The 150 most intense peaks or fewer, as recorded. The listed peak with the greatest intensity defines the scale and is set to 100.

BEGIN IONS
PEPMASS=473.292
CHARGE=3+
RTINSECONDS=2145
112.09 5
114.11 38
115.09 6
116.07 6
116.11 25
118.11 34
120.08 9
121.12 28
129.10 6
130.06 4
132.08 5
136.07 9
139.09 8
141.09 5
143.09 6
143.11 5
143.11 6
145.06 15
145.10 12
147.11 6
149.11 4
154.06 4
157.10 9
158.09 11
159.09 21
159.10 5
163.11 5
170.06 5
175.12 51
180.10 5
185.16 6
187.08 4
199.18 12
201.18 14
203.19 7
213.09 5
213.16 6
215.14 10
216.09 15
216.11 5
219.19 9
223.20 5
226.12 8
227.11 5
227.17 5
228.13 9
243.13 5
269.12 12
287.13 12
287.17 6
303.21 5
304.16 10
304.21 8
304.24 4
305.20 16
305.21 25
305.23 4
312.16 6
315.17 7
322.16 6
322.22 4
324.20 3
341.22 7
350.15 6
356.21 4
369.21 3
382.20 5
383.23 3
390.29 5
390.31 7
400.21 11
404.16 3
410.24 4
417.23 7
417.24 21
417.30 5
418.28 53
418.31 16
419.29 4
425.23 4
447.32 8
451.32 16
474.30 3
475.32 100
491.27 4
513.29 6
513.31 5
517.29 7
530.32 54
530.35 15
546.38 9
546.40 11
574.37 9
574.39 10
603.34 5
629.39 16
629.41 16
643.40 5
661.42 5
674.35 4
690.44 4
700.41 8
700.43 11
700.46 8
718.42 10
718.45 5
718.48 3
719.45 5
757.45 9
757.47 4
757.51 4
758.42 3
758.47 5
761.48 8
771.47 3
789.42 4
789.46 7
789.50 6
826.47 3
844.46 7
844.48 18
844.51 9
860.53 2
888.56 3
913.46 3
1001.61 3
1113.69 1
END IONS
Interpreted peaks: 175.12 -> y1, 304.16 -> y2, 417.24 -> y3, 530.32 -> y4, 629.39 -> y5, 700.43 -> y6, 757.45 -> y7, 844.48 -> y8, 475.32 -> b2, 574.39 -> b3, 661.42 -> b4, 718.45 -> b5, 789.46 -> b6, 888.56 -> b7, 1001.61 -> b8, 158.09 -> y1-NH3, 287.13 -> y2-NH3, 400.21 -> y3-NH3, 513.31 -> y4-NH3, 826.47 -> y8-H2O, 643.40 -> b4-H2O, 771.47 -> b6-H2O, 447.32 -> a2, 546.40 -> a3, 690.44 -> a5, 341.22 -> int. GAVL, 305.21 -> tag ion, 114.11 -> tag reporter, 116.11 -> tag reporter, 118.11 -> tag reporter, 121.12 -> tag reporter
Leading candidate: [iTRAQ8plex]-LGVSGAVLLER
Confidence: near certain, 99%
PTMs: an iTRAQ 8-plex tag on the N-terminus
Chemical formula: C56[13C]7H112N17[15N]O18
Monoisotopic mass: 1416.8607 Da
Intensity explained: 44%
Neutral mass: 1416.854 Da
Residues the ladder does not order: L1-G2

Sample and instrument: The sample was sourced from Felis catus. Conditions of this sample: time: 7 days post-infection. The proteins had been digested by trypsin. What were the spectra measured on? TripleTOF 5600.